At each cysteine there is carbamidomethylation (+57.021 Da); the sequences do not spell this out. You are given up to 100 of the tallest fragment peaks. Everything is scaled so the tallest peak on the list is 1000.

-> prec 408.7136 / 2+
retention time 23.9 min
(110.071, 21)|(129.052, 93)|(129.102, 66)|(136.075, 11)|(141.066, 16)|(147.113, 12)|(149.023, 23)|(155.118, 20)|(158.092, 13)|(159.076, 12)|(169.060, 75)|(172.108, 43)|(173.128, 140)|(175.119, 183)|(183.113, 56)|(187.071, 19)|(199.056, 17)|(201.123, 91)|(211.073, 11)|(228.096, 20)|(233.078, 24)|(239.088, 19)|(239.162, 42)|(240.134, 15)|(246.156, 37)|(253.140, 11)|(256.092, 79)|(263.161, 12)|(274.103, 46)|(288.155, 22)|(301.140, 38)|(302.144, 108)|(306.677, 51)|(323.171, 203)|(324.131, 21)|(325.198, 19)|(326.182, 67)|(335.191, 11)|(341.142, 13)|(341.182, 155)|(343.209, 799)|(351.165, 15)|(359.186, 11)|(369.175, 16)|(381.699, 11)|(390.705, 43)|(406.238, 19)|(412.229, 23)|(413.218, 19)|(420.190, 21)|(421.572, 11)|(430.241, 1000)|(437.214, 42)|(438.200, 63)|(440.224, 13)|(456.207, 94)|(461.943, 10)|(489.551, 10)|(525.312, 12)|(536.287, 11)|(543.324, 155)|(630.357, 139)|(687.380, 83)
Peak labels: 175.12 = y1 +R, 246.16 = y2 +A, 343.21 = y3 +P, 430.24 = y4 +S, 543.32 = y5 +L, 630.36 = y6 +S, 687.38 = y7 +G, 187.07 = b2 +EG, 274.10 = b3 +S, 158.09 = y1-NH3, 325.20 = y3-H2O, 326.18 = y3-NH3, 412.23 = y4-H2O, 413.22 = y4-NH3, 525.31 = y5-H2O, 263.16 = y5-H2O^2, 306.68 = y6-H2O^2, 335.19 = y7-H2O^2, 169.06 = b2-H2O, 256.09 = b3-H2O, 369.18 = b4-H2O, 456.21 = b5-H2O, 159.08 = a2, 173.13 = internal-SL-CO, 183.11 = internal-SL-H2O, 201.12 = internal-SL, 288.16 = internal-SLS
Best match: EGSLSPAR (0.99)
Modifications: none
Chemical formula: C33H57N11O13
Precursor mass error: -1.3 ppm
Explained intensity: 72%
Backbone bonds with an ion: 7 of 7
Organism: Homo sapiens
Residues the ladder does not order: none

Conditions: Taxon: Homo sapiens. Digestion enzyme: trypsin. Ion dissociation was performed by HCD.